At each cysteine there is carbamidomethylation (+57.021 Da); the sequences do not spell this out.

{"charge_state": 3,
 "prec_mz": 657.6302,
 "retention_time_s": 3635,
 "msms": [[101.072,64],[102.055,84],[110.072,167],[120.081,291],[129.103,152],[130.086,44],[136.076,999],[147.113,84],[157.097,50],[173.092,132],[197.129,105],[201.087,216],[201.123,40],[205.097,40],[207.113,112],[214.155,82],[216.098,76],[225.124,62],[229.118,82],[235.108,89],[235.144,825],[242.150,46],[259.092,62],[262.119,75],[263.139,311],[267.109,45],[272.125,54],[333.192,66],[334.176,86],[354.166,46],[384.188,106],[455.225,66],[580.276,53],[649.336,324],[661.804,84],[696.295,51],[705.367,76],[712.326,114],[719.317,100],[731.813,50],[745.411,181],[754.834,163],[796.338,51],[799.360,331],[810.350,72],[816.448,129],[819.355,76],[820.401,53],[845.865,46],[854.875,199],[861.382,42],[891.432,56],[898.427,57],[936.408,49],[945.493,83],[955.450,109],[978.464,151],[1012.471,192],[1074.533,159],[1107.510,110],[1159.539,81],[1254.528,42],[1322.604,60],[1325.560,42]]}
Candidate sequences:
1. VYAEADSQESADHLAHEV, probability 99%
PTMs: none; Molecular formula: C83H123N23O33; Monoisotopic mass: 1969.8654 Da; Mass error: +1.7 ppm; Intensity explained: 59%; Bonds covered: 13 of 17; Taxon: Homo sapiens; Measured neutral mass: 1969.869 Da
Ions assigned:
Imm-Q	101.072
Imm-E	102.055
Imm-H	110.072
Imm-Y	136.076
internal AE-CO	173.092
internal AE	201.087
internal YA-CO	207.113
internal SQ	216.098
y2-H2O	229.118
internal YA	235.108
a2	235.144
b2	263.139
internal HE	267.109
internal AEA	272.125
b3	334.176
y3	384.188
y4	455.225
y12++	661.804
y6	705.367
y13++	719.317
y14++	754.834
y15-H2O++	810.350
y15++	819.355
y7	820.401
y16-H2O++	845.865
y16++	854.875
y8	891.432
y17++	936.408
y9	978.464
y10	1107.510
y12	1322.604

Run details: The material is from Homo sapiens. Experimental condition: material: saliva; clinical group: healthy; fraction: 6. Fragmentation by HCD.